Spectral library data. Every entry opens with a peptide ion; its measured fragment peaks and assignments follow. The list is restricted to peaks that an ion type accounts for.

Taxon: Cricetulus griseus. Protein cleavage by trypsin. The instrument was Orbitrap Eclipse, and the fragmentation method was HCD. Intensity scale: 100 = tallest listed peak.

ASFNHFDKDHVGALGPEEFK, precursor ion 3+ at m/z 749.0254
<peaks>
- 294.180:37 y2
- 356.144:9 internal-PEE
- 405.211:8 y3-H2O
- 529.253:10 a5
- 557.244:15 b5
- 591.758:8 b10-NH3^2
- 592.309:11 y11^2
- 600.262:29 b10^2
- 640.792:9 b11-H2O^2
- 641.292:12 b11-NH3^2
- 649.318:11 y5
- 649.799:43 b11^2
- 704.322:12 b6
- 706.342:30 y6
- 713.841:18 b13^2
- 714.340:21 b13^2 13C
- 743.021:18 parent-H2O^3
- 743.353:55 parent-NH3^3
- 761.373:16 b14-H2O^2
- 762.376:17 y14-H2O^2
- 770.366:14 b14^2
- 770.869:16 b14^2 13C
- 790.367:12 b15-NH3^2
- 819.415:15 y7
- 844.922:11 y15^2
- 913.447:18 y16^2
- 947.482:100 y9
- 967.449:8 b18-H2O^2
- 976.450:25 b18^2
- 1046.543:28 y10
</peaks>
How sure: secure

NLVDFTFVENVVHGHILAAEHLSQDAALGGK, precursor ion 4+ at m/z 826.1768
<peaks>
- 228.134:100 b2
- 261.155:32 y3
- 327.202:42 b3
- 820.397:15 b7-NH3
- 822.431:29 y24^3
- 846.431:40 y9
- 871.451:53 y25^3
- 894.466:31 y18^2
- 905.134:52 y26^3
- 954.164:24 y27^3
- 959.500:20 y10
- 963.004:39 y19^2
- 992.517:73 y28^3
- 1012.526:39 y20^2
- 1025.530:58 y29^3
- 1047.514:70 b9-H2O
- 1062.073:18 y21^2
- 1096.576:18 y11
- 1119.090:18 y22^2
- 1183.602:46 y23^2
- 1208.580:31 y12-NH3
- 1306.671:19 y25^2
</peaks>
How sure: secure

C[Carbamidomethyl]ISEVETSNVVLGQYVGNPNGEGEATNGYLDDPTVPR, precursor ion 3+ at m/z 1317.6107
<peaks>
- 272.171:100 y2
- 274.122:7 b2
- 349.151:5 internal-GQY
- 371.238:5 y3
- 398.166:4 internal-PNGE
- 472.184:5 b4-H2O
- 490.196:8 b4
- 569.339:94 y5
- 589.265:7 b5
- 684.367:20 y6
- 718.301:4 b6
- 799.391:18 y7
- 819.348:5 b7
- 912.475:19 y8
- 992.467:4 y19-H2O^2
- 992.955:8 y19-NH3^2
- 993.451:10 y19-NH3^2 13C
- 1001.466:30 y19^2
- 1001.963:43 y19^2 13C
- 1003.413:4 b9-NH3
- 1075.537:6 y9
- 1102.472:11 b10-NH3
- 1119.498:26 b10
- 1132.560:17 y10
- 1200.542:5 b11-H2O
- 1201.547:6 b11-NH3
- 1218.568:15 b11
- 1246.595:16 y11
- 1331.647:7 b12
- 1347.642:19 y12
- 1418.691:17 y13
- 1516.722:5 b14
- 1604.756:17 y15
- 1790.825:6 y17
- 1791.823:7 y17 13C
- 1904.861:4 y18
- 1984.905:7 y19-NH3
- 2001.919:20 y19
- 2172.987:10 y21
- 2173.981:14 y21 13C
</peaks>
How sure: secure